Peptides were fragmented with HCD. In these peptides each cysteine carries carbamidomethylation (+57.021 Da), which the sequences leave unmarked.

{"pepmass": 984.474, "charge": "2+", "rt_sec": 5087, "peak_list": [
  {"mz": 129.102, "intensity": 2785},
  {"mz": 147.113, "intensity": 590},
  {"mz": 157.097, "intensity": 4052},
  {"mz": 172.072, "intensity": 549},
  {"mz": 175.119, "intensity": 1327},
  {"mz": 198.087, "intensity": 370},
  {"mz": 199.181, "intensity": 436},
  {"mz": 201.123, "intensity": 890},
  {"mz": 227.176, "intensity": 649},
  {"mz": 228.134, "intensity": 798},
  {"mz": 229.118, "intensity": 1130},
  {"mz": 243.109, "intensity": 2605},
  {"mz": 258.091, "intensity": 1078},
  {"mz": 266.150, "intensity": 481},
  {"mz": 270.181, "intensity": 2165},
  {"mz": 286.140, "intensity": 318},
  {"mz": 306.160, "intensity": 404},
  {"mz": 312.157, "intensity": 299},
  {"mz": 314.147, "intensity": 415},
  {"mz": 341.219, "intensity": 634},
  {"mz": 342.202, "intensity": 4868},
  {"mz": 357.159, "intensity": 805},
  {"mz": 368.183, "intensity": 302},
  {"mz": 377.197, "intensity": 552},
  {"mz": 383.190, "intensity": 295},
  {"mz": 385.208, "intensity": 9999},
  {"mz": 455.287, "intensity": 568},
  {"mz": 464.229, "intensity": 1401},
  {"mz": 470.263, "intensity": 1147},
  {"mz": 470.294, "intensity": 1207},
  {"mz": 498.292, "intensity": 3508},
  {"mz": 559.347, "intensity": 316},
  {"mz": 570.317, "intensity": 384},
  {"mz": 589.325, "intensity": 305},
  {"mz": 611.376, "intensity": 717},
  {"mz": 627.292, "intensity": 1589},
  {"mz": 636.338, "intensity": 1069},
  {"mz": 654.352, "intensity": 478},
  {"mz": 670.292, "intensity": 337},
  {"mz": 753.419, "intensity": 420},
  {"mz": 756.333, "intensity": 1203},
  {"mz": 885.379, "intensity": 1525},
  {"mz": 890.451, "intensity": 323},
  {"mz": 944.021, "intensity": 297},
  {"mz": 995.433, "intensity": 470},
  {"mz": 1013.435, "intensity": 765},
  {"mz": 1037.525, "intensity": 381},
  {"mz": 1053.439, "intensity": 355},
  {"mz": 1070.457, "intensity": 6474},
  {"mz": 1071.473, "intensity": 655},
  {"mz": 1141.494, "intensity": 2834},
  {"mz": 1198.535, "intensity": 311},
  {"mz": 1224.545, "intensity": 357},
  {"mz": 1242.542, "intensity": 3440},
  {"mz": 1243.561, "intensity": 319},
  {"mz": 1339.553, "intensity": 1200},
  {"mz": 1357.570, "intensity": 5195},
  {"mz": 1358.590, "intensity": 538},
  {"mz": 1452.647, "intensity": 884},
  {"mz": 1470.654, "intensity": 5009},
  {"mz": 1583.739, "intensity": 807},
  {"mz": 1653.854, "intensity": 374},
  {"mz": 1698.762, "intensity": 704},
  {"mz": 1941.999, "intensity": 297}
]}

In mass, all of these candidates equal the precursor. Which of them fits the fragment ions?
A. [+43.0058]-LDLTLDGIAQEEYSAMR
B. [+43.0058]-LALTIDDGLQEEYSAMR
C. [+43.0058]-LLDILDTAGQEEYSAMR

Best fit: C

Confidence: 0.99
What each peak is: 129.102 a1 | 157.097 b1 | 175.119 y1 | 199.181 int. IL-28 | 201.123 int. LD-28 | 227.176 int. IL | 229.118 int. LD | 270.181 b2 | 306.160 y2 | 342.202 int. LDI | 377.197 y3 | 385.208 b3 | 455.287 int. LDIL | 464.229 y4 | 470.294 a4 | 498.292 b4 | 611.376 b5 | 627.292 y5 | 756.333 y6 | 885.379 y7 | 995.433 y8-18 | 1013.435 y8 | 1053.439 y9-17 | 1070.457 y9 | 1141.494 y10 | 1242.542 y11 | 1339.553 y12-18 | 1357.570 y12 | 1452.647 y13-18 | 1470.654 y13 | 1583.739 y14 | 1698.762 y15